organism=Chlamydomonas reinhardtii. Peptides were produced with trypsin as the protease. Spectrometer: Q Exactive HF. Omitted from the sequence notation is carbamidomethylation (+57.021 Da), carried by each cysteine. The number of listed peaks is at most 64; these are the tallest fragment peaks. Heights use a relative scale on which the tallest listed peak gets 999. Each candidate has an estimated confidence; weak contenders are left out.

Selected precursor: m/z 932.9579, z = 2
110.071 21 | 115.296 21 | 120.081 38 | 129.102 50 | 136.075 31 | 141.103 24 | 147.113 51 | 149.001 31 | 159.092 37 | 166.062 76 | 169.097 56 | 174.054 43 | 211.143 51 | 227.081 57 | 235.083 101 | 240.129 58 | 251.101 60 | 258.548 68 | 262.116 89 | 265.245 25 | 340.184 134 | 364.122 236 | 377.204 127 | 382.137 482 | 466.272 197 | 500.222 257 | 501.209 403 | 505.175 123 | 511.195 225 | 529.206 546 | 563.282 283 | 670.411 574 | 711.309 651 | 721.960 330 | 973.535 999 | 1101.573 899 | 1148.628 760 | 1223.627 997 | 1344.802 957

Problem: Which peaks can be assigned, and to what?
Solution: 110.07 [imm. H] | 120.08 [imm. F] | 129.10 [y1-18] | 136.08 [imm. Y] | 147.11 [y1] | 159.09 [imm. W] | 166.06 [b1] | 211.14 [internal-PI] | 235.08 [b2-18] | 251.10 [internal-SY] | 364.12 [b3-18] | 377.20 [y3] | 382.14 [b3] | 501.21 [a4] | 511.20 [b4-18] | 529.21 [b4] | 563.28 [y4] | 711.31 [b6-18] | 973.54 [y8] | 1223.63 [y10]

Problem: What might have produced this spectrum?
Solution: (+27.99)-HSEFISYPISLWTEK (90%)